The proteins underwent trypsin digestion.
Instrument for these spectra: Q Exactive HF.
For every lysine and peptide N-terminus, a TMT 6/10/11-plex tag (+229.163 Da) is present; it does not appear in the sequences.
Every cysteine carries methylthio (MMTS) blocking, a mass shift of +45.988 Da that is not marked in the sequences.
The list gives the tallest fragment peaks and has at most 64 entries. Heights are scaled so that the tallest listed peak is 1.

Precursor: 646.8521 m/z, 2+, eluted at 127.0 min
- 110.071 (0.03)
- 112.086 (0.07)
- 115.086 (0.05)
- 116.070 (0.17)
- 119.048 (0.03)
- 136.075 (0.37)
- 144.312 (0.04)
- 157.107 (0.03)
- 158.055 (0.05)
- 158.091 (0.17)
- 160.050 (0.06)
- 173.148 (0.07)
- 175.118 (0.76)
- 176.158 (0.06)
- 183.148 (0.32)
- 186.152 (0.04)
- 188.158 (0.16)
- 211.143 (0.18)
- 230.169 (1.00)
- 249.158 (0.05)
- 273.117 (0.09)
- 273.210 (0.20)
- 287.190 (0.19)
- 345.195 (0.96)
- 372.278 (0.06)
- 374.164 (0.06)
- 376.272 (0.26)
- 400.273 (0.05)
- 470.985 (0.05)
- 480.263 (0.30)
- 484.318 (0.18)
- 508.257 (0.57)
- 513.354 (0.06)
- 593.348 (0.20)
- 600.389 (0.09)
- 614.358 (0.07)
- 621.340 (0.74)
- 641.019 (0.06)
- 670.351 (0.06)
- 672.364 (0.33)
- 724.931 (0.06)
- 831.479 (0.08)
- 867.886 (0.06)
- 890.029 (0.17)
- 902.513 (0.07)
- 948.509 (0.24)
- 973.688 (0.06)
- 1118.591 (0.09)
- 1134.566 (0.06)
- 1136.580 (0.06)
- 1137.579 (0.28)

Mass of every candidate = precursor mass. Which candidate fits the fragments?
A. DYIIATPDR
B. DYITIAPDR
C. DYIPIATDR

C fits best. Matched b and y ions by option: 7 for A, 7 for B and 9 for C.

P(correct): 0.99
Annotation:
230.169: tag ion
345.195: b1
175.118: y1
621.340: b3
508.257: b2
136.075: imm(Y)
672.364: y6
183.148: int(IP-CO)
480.263: a2
948.509: y8
593.348: a3
211.143: int(IP)
158.091: y1-NH3
273.117: y2-NH3
1118.591: b8
831.479: b5
902.513: b6
112.086: imm(R-NH3)
374.164: y3-NH3
157.107: y1-H2O